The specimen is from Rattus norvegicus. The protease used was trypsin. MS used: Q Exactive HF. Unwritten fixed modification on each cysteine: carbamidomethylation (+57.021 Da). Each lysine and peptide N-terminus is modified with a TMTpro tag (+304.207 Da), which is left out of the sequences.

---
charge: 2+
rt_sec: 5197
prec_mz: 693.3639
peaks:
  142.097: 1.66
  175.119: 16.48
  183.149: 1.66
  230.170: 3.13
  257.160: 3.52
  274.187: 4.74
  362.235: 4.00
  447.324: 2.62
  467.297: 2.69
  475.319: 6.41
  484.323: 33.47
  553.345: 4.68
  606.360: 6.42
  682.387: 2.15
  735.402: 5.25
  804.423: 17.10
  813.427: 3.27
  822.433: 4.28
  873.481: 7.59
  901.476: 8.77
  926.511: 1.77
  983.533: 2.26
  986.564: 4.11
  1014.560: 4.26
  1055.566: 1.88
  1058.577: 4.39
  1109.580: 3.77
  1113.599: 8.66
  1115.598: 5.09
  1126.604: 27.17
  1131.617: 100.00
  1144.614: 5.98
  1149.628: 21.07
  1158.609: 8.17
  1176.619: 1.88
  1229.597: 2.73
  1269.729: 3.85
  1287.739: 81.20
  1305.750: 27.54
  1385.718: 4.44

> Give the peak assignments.
y1	175.119
y2	274.187
y4	484.323
b1	362.235
b2	475.319
b3	606.360
b4	735.402
y2-NH3	257.160
y4-NH3	467.297
y5-H3PO4	553.345
y6-H3PO4	682.387
y7-H3PO4	813.427
y8-H3PO4	926.511
b5-H3PO4	804.423
b6-H3PO4	901.476
b7-H3PO4	1014.560
a2	447.324
precursor	1385.718

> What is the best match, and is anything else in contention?
GIMES[Phospho]PIVR
Certainty: 99%
Could also be: none close

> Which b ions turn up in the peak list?
b1, b2, b3 and b4.